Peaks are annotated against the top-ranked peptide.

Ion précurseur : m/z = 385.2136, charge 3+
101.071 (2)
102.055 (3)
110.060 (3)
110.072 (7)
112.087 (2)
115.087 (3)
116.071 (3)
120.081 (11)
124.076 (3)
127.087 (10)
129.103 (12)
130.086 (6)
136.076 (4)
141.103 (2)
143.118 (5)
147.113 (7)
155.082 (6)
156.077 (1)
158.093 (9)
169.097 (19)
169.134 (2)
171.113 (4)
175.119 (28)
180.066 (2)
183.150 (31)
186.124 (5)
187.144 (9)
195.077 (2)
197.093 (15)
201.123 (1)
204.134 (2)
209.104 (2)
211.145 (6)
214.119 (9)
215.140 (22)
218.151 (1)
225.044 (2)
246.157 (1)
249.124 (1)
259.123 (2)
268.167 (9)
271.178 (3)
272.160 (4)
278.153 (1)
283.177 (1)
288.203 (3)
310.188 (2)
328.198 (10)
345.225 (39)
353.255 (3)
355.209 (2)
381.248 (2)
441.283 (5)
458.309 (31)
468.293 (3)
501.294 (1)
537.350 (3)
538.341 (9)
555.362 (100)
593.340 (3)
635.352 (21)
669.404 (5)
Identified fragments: y1 +K at 147.113, y2 +A at 218.151, y3 +H at 355.209, y4 +L at 468.293, b2 +TL at 215.140, y1-H2O at 129.103, y1-NH3 at 130.086, y2-NH3 at 201.123, a2 at 187.144, imm. E at 102.055, imm. H at 110.072
Top hit: TLEDINLHAK (prob. 0.90)
Mods: none
Error: +4.4 ppm
Matched intensity: 14%
Precursor neutral mass: 1152.619 Da
Order not shown by the fragments: T1-L2, E3-N6
Further peaks fit a co-eluting peptide: VNPIGLR [z=2] - y1 at 175.119, b2 at 214.119, y2 at 288.203, y3 at 345.225, y4 at 458.309, y5 at 555.362, y6 at 669.404

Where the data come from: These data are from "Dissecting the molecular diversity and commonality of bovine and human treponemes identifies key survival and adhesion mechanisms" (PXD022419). Experimental condition: material: cell pellet. The digesting enzyme was trypsin. Acquisition instrument: Q Exactive.